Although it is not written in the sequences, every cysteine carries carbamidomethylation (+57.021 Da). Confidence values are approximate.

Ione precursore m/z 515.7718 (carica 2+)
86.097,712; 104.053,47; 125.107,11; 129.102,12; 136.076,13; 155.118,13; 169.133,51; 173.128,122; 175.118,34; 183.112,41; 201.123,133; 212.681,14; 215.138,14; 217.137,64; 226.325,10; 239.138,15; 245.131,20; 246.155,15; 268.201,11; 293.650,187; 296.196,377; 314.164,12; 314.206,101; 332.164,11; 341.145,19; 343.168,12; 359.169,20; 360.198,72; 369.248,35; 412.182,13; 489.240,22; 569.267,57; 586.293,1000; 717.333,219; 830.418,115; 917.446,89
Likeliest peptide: LSLMPENAR (0.99)
Chemical formula: C43H75N13O14S | Bonds covered: 8 of 8 | Observed mass: 1029.529 Da | Residues the ladder does not order: none
Assigned peaks: 86.097: Imm-L/I | 104.053: Imm-M | 173.128: a2 | 175.118: y1 | 183.112: b2-H2O | 201.123: b2 | 217.137: LM-CO internal | 245.131: LM internal | 246.155: y2 | 293.650: y5++ | 296.196: b3-H2O | 314.206: b3 | 332.164: SLM internal | 341.145: PEN internal | 343.168: y3-NH3 | 359.169: y6++ | 360.198: y3 | 412.182: PENA internal | 489.240: y4 | 569.267: y5-NH3 | 586.293: y5 | 717.333: y6 | 830.418: y7 | 917.446: y8

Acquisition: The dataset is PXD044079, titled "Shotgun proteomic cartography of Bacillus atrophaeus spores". The material is from Bacillus atrophaeus ATCC 9372. Sample details: strain: ATCC 9372; material: spores; extract: SDS-PAGE single band, trypsin digest. Enzyme: trypsin. Run on Q Exactive HF.